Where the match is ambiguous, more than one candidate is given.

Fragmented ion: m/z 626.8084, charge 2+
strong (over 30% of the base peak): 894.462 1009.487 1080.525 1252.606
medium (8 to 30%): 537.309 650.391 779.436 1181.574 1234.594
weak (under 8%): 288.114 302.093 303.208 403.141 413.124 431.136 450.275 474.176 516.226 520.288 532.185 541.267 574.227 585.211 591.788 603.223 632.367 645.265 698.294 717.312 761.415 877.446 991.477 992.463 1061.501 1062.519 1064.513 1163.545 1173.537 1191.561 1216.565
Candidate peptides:
- ATADDELSFKR | 0.99
Modifications: none | Precursor mass error: -5.8 ppm | Organism: Homo sapiens | Order not fixed by the main ion series: K10-R11
Ion assignments: 303.208 y2 | 450.275 y3 | 537.309 y4 | 650.391 y5 | 779.436 y6 | 894.462 y7 | 1009.487 y8 | 1080.525 y9 | 1181.574 y10 | 474.176 b5 | 603.223 b6 | 520.288 y4-NH3 | 761.415 y6-H2O | 877.446 y7-NH3 | 991.477 y8-H2O | 992.463 y8-NH3 | 1062.519 y9-H2O | 1163.545 y10-H2O | 585.211 b6-H2O | 698.294 b7-H2O | 1252.606 p | 288.114 internal TAD | 302.093 internal ADD | 403.141 internal TADD | 431.136 internal ADDE

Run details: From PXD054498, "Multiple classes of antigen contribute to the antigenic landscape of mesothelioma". Material from Homo sapiens was analysed. Sample conditions: material: pleural effusion cells; clinical group: epithelioid malignant pleural mesothelioma; extract: HLA class I peptides (W6/32 immunoprecipitation). Keep in mind that nobody digested this sample with a protease before measuring it. The peptides were measured on Bruker Daltonics timsTOF series.